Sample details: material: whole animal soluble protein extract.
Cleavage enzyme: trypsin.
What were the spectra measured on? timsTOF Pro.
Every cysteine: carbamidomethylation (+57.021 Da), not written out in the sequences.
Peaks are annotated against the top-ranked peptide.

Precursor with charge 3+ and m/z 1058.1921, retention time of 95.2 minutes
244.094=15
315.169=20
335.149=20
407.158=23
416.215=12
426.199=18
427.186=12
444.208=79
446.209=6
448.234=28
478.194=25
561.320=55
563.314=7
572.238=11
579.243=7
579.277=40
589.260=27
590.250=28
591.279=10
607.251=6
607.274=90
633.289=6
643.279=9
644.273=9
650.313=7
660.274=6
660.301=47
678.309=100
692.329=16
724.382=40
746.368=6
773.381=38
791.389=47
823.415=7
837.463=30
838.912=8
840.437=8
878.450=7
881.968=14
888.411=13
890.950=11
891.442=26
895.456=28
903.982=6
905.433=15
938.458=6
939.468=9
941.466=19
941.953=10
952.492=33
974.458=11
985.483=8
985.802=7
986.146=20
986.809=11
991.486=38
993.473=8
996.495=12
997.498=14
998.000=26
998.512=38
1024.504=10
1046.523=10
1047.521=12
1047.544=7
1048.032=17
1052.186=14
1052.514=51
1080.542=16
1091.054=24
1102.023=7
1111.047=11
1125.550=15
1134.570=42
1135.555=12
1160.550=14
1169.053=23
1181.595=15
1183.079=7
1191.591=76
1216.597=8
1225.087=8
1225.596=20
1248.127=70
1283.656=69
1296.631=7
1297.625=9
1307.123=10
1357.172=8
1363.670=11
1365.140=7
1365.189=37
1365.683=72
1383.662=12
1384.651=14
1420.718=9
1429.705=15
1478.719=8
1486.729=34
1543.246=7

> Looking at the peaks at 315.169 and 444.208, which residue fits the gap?
Difference 129.039, in line with glutamate (E) (residue mass 129.043).

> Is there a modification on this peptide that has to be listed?
No, none.

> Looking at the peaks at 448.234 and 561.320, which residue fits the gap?
A difference of 113.086 is observed; it matches leucine or isoleucine (L/I), residue mass 113.084.

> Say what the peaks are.
244.094 int(NE)
315.169 b3
335.149 y2
407.158 int(NEY)
416.215 a4
426.199 b4-H2O
427.186 b4-NH3
444.208 b4
448.234 y3
478.194 int(NEYA)
561.320 y4
579.277 a5
589.260 b5-H2O
590.250 b5-NH3
607.274 b5
650.313 a6
660.301 b6-H2O
678.309 b6
692.329 y11^2
724.382 y5
773.381 b7-H2O
791.389 b7
837.463 y6
838.912 b15^2
888.411 b8-NH3
890.950 y14^2
895.456 b16^2
905.433 b8
941.466 y15^2
952.492 y7
974.458 b9-H2O
991.486 y25^3
996.495 b18^2
998.000 y16^2
1024.504 y26^3
1047.544 y17^2
1052.186 parent-H2O^3
1052.514 parent-NH3^3
1080.542 y8
1091.054 y18^2
1102.023 b20-H2O^2
1111.047 b20^2
1125.550 y19-H2O^2
1134.570 y19^2
1160.550 b11-H2O
1181.595 y9
1183.079 y20-NH3^2
1191.591 y20^2
1216.597 b22-NH3^2
1225.087 b22^2
1225.596 b22^2 M+1
1248.127 y21^2
1283.656 y22^2
1296.631 y10
1297.625 b23-H2O^2
1365.189 y23^2
1365.683 y23^2 M+1
1383.662 y11
1420.718 y24-H2O^2
1429.705 y24^2
1478.719 y12-H2O
1486.729 y25^2

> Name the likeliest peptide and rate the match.
TVNEYALNSSVLTHFLSDTQDLYLICR - 99%